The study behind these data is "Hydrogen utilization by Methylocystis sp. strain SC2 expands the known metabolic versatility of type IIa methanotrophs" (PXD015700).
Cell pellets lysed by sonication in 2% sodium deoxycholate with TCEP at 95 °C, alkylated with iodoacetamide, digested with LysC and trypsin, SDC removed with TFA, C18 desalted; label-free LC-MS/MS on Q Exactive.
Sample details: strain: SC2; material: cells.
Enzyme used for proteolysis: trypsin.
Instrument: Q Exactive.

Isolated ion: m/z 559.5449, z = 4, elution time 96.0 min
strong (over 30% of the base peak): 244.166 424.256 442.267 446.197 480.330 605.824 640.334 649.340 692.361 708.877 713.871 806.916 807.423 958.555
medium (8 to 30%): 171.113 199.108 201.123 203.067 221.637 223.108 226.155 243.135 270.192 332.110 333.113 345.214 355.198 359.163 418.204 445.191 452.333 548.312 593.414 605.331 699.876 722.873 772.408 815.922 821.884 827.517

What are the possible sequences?
- RLPILSFMHDSFVSYPTPK (prob. 0.99)

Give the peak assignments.
171.113,PT-CO internal
199.108,PT internal
201.123,LS internal
203.067,DS internal
221.637,y4^2+
226.155,y2-H2O
244.166,y2
270.192,b2
345.214,y3
424.256,y4-H2O
442.267,y4
452.333,a4
480.330,b4
548.312,b9^2+
593.414,b5
605.331,y5
605.824,b10^2+
640.334,b11-H2O^2+
649.340,b11^2+
692.361,y6
713.871,b12-H2O^2+
722.873,b12^2+
772.408,b13^2+
806.916,b14-H2O^2+
807.423,b14-H2O^2+ isotope
815.922,b14^2+
821.884,y14^2+
827.517,b7
958.555,b8